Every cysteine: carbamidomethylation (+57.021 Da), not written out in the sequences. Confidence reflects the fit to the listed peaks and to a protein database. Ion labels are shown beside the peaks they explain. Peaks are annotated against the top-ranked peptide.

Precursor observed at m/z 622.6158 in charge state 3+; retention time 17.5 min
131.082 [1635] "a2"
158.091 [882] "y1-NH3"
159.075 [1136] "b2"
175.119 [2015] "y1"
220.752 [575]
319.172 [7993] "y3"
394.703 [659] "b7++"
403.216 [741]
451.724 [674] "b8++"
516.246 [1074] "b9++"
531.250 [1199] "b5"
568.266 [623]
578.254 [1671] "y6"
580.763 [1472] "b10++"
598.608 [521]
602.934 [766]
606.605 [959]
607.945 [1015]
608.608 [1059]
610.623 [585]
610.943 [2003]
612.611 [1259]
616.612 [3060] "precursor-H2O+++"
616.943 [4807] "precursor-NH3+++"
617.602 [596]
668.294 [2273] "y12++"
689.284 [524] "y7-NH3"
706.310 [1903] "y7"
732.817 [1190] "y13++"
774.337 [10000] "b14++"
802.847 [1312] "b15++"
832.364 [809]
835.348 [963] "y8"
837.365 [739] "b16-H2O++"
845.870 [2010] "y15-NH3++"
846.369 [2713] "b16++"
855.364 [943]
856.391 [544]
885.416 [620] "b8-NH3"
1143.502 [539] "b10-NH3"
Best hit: SASRETRNEEQSGDGSR (99%)
Molecular formula: C69H116N28O33 | Calculated monoisotopic mass: 1864.8260 Da | Bonds covered: 11 of 16 | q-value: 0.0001 | Neutral mass: 1864.826 Da

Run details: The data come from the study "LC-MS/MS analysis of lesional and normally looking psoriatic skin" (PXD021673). Species of origin: Homo sapiens. The sample: material: healthy skin; clinical group: healthy volunteer. The digest was prepared with trypsin. Run on Q Exactive, fragmented with HCD.